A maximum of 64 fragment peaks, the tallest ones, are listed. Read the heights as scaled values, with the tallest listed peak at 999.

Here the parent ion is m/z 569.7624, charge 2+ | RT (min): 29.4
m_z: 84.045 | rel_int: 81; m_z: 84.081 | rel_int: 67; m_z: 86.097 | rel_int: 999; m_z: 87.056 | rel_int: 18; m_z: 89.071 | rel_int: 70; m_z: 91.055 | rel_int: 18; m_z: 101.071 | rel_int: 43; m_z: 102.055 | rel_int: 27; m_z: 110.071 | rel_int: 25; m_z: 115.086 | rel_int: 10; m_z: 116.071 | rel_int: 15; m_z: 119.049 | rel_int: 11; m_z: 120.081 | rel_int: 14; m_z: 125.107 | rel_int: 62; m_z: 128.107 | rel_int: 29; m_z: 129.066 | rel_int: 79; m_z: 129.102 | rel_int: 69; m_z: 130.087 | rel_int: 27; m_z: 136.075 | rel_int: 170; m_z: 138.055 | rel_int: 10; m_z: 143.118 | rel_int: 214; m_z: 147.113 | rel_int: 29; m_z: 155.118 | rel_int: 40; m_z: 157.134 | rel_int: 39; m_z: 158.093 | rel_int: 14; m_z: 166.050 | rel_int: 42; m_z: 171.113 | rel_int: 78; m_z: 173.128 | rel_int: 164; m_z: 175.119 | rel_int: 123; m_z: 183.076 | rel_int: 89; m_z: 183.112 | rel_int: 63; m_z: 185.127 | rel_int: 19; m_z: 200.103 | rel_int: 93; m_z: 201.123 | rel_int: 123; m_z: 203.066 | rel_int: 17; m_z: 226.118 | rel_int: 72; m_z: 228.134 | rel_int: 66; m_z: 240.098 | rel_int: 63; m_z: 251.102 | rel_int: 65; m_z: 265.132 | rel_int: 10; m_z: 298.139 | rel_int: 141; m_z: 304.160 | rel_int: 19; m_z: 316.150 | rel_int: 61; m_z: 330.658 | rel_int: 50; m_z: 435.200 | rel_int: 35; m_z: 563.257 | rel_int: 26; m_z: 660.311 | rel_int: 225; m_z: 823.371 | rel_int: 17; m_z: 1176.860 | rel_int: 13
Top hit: LSDYPQMER
Est. probability: 0.99
Calculated monoisotopic mass: 1137.5125 Da
Intensity explained: 64%
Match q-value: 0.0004
Protein: Bacillithiol biosynthesis deacetylase BshB2 (bshB2, A0A0B6AYS9)
Taxon: Priestia megaterium
Neutral mass: 1137.510 Da
Order not fixed by the main ion series: L1-S2
Assignments: 84.05 [imm E-H2O]; 86.10 [imm L/I]; 101.07 [imm Q]; 102.06 [imm E]; 136.08 [imm Y]; 158.09 [y1-NH3]; 173.13 [a2]; 175.12 [y1]; 183.11 [b2-H2O]; 201.12 [b2]; 203.07 [int SD]; 226.12 [int PQ]; 298.14 [b3-H2O]; 304.16 [y2]; 316.15 [b3]; 330.66 [y5++]; 435.20 [y3]; 563.26 [y4]; 660.31 [y5]; 823.37 [y6]

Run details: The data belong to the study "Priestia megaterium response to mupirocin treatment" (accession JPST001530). Source species: Priestia megaterium NBRC 15308 = ATCC 14581. Proteomic analysis of Priestia megaterium cells on a Q Exactive mass spectrometer. Experimental condition: strain: NBRC 15308 (ATCC 14581). The protein sample was treated with trypsin for digestion. Run on Q Exactive.